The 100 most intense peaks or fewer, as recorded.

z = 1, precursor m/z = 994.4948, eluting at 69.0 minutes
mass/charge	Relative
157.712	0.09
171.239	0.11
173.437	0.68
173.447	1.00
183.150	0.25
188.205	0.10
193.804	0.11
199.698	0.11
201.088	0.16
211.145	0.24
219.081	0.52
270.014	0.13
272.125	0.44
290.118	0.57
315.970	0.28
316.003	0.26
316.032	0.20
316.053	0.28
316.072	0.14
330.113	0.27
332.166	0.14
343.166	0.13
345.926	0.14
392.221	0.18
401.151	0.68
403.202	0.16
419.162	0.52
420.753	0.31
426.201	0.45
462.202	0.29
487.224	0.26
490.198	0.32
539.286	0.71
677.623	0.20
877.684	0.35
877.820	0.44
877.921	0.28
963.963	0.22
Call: AEAM[+15.9949]ALPLY
Confidence: 0.99
Also possible: n/a
Mods: oxidation on M4
Calculated monoisotopic mass: 993.4841 Da
Precursor error: +3.4 ppm
Explained intensity: 32%
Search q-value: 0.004
Source protein: Diphthine--ammonia ligase (DPH6, Q7L8W6)
Protein's organism: Homo sapiens
Matched peaks:
- b6-CH4SO, 539.286
- b4-H2O, 401.151
- b4, 419.162
- b5-CH4SO, 426.201
- b3, 272.125
- b5, 490.198
- a5, 462.202
- y3, 392.221
- b2, 201.088

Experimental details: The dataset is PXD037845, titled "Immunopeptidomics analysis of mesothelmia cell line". The sample is from Homo sapiens. The peptides were analyzed without enzymatic digestion. The instrument used was Orbitrap Fusion.